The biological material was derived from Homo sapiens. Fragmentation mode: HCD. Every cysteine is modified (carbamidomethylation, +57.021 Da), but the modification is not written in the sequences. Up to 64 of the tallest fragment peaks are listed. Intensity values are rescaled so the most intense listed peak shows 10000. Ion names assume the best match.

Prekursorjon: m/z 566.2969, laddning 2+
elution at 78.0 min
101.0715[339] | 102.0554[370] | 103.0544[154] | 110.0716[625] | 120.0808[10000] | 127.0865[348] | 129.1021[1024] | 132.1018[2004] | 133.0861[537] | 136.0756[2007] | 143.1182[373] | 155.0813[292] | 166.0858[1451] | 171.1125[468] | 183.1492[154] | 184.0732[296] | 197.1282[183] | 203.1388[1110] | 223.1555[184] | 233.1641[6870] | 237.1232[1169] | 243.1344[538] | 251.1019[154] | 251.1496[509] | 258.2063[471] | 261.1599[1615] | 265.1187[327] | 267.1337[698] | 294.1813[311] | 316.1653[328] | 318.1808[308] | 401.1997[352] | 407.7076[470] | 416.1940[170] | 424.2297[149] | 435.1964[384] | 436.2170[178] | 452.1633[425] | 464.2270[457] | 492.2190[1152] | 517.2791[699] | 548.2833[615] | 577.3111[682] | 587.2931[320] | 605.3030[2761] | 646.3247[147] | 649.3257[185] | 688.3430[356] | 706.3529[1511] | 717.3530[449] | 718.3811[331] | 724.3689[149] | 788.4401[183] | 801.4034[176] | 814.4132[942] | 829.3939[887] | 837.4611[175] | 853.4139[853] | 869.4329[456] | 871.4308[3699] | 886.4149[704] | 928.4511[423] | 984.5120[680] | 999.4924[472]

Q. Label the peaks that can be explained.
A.
  102.0554 imm. E
  110.0716 imm. H
  120.0808 imm. F
  127.0865 int GP-CO
  143.1182 int LG-CO
  155.0813 int GP
  166.0858 y1
  171.1125 int LG
  223.1555 int HL-CO
  233.1641 a2
  251.1496 int HL
  261.1599 b2
  267.1337 y2
  318.1808 b3
  407.7076 y7++
  424.2297 b8-H2O++
  435.1964 int PAEH
  436.2170 y8++
  517.2791 y4
  548.2833 int PAEHL
  646.3247 y5
  649.3257 int PAEHLT
  717.3530 y6
  814.4132 y7
  853.4139 y8-H2O
  871.4308 y8
  984.5120 y9

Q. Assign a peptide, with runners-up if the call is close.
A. FLGPAEHLTF
How sure: very high

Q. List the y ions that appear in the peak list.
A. y1, y2, y4, y5, y6, y7, y8 and y9.

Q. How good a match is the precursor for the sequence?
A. +2.8 ppm, based on a calculated m/z of 566.2953.